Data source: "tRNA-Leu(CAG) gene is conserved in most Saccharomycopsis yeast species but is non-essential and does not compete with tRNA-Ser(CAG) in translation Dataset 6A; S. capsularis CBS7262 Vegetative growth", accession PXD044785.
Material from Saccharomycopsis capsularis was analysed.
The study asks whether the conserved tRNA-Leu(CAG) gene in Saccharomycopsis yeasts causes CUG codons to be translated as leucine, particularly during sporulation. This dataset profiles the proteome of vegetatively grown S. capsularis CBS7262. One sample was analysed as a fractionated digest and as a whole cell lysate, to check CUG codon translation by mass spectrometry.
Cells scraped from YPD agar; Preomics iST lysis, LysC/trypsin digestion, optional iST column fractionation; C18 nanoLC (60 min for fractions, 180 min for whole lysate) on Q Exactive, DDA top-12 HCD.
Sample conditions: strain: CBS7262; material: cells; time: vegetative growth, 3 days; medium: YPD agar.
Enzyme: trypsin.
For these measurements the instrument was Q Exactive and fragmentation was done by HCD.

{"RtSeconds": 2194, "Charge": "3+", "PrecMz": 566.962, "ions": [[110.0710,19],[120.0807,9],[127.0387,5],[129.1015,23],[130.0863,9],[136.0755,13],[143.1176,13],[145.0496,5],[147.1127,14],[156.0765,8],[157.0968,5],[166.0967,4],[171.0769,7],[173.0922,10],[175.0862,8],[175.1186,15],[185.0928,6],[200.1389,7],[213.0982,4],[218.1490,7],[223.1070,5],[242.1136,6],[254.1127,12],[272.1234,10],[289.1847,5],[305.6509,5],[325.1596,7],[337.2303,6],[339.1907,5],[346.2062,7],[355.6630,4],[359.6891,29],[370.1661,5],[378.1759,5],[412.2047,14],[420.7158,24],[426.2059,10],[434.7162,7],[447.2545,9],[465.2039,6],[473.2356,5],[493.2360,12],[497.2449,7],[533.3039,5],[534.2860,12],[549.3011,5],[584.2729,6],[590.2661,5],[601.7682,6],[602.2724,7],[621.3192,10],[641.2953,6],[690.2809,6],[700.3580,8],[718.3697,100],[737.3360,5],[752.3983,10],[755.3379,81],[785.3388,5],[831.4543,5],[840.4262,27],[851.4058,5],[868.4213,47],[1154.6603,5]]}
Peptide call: (+26.02)-GGRAASDNIIPSSTGAAK 0.60
Neutral mass: 1697.864 Da
What each peak is: 147.1127 [y1], 218.1490 [y2], 289.1847 [y3], 346.2062 [y4], 447.2545 [y5], 534.2860 [y6], 621.3192 [y7], 718.3697 [y8], 359.6891 [y8++], 831.4543 [y9], 641.2953 [b7], 755.3379 [b8], 378.1759 [b8++], 868.4213 [b9], 434.7162 [b9++], 129.1015 [y1-H2O], 130.0863 [y1-NH3], 200.1389 [y2-H2O], 700.3580 [y8-H2O], 737.3360 [b8-H2O], 851.4058 [b9-NH3], 426.2059 [b9-NH3++], 840.4262 [a9], 157.0968 [PS-CO internal], 185.0928 [PS internal], 254.1127 [PSS-H2O internal], 272.1234 [PSS internal]